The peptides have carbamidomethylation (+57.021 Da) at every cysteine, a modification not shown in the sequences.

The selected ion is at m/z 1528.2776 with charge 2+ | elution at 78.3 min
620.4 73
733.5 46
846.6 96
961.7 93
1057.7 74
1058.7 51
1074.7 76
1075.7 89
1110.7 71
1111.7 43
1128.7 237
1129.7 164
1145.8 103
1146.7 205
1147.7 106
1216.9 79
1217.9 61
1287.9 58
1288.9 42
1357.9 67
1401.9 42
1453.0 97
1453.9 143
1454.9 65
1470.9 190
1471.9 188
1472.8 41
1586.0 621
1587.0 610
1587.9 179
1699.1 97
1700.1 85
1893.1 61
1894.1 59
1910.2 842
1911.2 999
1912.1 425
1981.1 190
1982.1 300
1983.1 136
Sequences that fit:
1. GLATGLGDEGGFAPNLPSNAAALDLICEAIK (strong)
Modified residues: only the fixed ones | Monoisotopic mass: 3054.5332 Da | Precursor mass error: +2.4 ppm | Protein: Enolase (eno, U1F899) | Order not fixed by the main ion series: G1-F12, P14-N15, P17-S18, C27-K31
Assigned peaks:
620.4 73 y5
733.5 46 y6
846.6 96 y7
961.7 93 y8
1057.7 74 ?
1058.7 51 ?
1074.7 76 y9
1075.7 89 b12
1110.7 71 ?
1111.7 43 ?
1128.7 237 b13-H2O
1129.7 164 b13-H2O M+1
1145.8 103 y10
1146.7 205 b13
1147.7 106 b13 M+1
1216.9 79 y11
1217.9 61 y11 M+1
1287.9 58 y12
1288.9 42 y12 M+1
1357.9 67 b15
1401.9 42 y13
1453.0 97 b16-H2O
1453.9 143 b16-NH3
1454.9 65 b16-NH3 M+1
1470.9 190 b16
1471.9 188 b16 M+1
1472.8 41 ?
1586.0 621 y15
1587.0 610 y15 M+1
1587.9 179 ?
1699.1 97 y16
1700.1 85 y16 M+1
1893.1 61 ?
1894.1 59 ?
1910.2 842 y18
1911.2 999 ?
1912.1 425 ?
1981.1 190 y19
1982.1 300 b22
1983.1 136 b22 M+1

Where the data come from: Species sampled: Cutibacterium granulosum DSM 20700. Protease used: trypsin. The mass spectrometer used was Orbitrap Fusion Lumos, with CID as the fragmentation method. Low-resolution MS/MS; allow 0.5 m/z on fragment masses.